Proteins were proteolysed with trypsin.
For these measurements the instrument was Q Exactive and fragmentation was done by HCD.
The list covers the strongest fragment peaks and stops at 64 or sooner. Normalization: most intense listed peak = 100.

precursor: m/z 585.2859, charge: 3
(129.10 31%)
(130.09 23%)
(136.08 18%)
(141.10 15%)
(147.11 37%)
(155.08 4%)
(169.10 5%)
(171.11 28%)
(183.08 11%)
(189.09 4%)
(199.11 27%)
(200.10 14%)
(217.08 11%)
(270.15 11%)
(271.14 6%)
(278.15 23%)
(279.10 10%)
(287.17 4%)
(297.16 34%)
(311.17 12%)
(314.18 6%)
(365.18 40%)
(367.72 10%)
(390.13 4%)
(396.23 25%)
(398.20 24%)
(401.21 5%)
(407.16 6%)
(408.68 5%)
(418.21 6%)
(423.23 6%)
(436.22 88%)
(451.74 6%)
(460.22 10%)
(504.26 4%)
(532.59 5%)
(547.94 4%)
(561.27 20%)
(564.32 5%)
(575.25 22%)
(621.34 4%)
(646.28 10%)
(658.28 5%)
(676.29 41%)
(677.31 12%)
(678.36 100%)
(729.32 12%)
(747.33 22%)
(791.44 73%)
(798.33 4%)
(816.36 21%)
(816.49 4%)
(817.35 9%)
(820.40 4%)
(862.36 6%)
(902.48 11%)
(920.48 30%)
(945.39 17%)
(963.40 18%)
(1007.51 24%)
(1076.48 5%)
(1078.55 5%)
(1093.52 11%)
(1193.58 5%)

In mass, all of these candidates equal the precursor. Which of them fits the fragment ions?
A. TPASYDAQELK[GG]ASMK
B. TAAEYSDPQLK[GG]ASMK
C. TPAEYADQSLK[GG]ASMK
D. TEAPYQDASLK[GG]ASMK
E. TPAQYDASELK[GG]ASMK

E. Matched b and y ions: 12 for A, 9 for B, 11 for C, 9 for D and 20 for E.

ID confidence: high, 95%
Matched peaks: y1-H2O = 129.10, y1-NH3 = 130.09, Imm-Y = 136.08, internal PA-CO = 141.10, y1 = 147.11, internal PA = 169.10, a2 = 171.11, internal SE-CO = 189.09, b2 = 199.11, internal AQ = 200.10, internal SE = 217.08, b3 = 270.15, y2 = 278.15, internal YD = 279.10, internal PAQ = 297.16, internal K[GG]A = 314.18, y3 = 365.18, y6(2+) = 396.23, b4 = 398.20, internal K[GG]AS = 401.21, internal QYD = 407.16, y4-H2O = 418.21, y4 = 436.22, y7-H2O(2+) = 451.74, internal PAQY = 460.22, y8(2+) = 504.26, b5 = 561.27, internal PAQYD = 575.25, internal PAQYDA = 646.28, b6-H2O = 658.28, b6 = 676.29, y5 = 678.36, b7-H2O = 729.32, b7 = 747.33, y6 = 791.44, b8-H2O = 816.36, y7-H2O = 902.48, y7 = 920.48, b9-H2O = 945.39, b9 = 963.40, y8 = 1007.51, b10 = 1076.48, y9 = 1078.55, y10 = 1193.58